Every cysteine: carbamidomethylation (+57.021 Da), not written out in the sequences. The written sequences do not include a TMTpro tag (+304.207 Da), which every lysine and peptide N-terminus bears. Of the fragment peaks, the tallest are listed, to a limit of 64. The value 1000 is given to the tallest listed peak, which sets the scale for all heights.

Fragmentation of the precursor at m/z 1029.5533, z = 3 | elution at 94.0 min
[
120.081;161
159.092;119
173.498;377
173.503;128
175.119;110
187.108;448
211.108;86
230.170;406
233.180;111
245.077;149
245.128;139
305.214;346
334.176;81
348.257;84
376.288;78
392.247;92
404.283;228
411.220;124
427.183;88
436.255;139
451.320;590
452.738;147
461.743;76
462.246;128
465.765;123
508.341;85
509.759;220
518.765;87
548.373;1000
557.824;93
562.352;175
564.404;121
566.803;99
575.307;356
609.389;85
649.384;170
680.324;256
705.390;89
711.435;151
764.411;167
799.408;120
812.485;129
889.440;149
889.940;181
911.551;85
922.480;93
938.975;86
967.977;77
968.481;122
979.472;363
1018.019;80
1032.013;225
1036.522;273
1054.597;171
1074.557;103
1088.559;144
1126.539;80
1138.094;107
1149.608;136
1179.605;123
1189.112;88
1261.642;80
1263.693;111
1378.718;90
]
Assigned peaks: 451.320 (y1), 548.373 (y2), 711.435 (y3), 812.485 (y4), 911.551 (y5), 1054.597 (y15²⁺), 436.255 (b1), 680.324 (b3), 979.472 (b6), 1126.539 (b7), 889.440 (b13²⁺), 938.975 (b14²⁺), 1032.013 (b15²⁺), 1088.559 (b16²⁺), 1138.094 (b17²⁺), 1179.605 (b18-H2O²⁺), 1261.642 (b19-NH3²⁺), 120.081 (imm(F)), 159.092 (imm(W)), 305.214 (tag ion), 889.940 (b13²⁺ M+1)
Candidates:
1) MEDIADFPVRPSDVWIVTYPK - 0.99
Modifications: only the fixed ones; Formula: C131[13C]14H222N28[15N]4O39S; Calculated monoisotopic mass: 3085.6444 Da; Precursor mass error: -2.0 ppm; Matched intensity: 43%; Bond coverage: 12 of 20; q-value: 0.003; Protein: Sulfotransferase 4A1 (Sult4a1, P63047); Protein's organism: Rattus norvegicus; Neutral mass: 3085.638 Da

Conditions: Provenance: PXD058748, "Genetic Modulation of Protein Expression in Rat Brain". The specimen is from Rattus norvegicus. The sample: material: whole brain. The peptides result from digestion with trypsin. For these measurements the instrument was Orbitrap Fusion and fragmentation was done by HCD.